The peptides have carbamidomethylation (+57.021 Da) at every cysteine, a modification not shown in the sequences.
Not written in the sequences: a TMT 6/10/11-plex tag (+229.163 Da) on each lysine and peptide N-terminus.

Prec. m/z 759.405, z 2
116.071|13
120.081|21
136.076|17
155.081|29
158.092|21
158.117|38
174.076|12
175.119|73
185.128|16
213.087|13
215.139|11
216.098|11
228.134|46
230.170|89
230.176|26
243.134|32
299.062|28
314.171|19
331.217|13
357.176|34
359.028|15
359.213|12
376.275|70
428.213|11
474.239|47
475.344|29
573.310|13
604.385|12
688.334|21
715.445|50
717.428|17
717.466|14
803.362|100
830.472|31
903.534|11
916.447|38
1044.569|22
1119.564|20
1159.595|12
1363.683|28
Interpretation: EDVDDLVSQLR - 99%
Mods: only the fixed ones; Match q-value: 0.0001; Order taken from the database: V7-L10
Matched peaks:
m/z 158.092: y(1)-NH3
m/z 175.119: y(1)
m/z 230.170: whole tag
m/z 331.217: a(1)
m/z 359.213: b(1)
m/z 474.239: b(2)
m/z 573.310: b(3)
m/z 688.334: b(4)
m/z 715.445: y(6)
m/z 803.362: b(5)
m/z 830.472: y(7)
m/z 916.447: b(6)
m/z 1044.569: y(9)
m/z 1159.595: y(10)

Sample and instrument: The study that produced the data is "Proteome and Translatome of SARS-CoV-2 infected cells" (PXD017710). Origin (species): Homo sapiens. The sample: run type: fraction series; material: cells; fraction: 1. The protease here was trypsin. The fragmentation method was HCD, and the measurements were made on Q Exactive HF.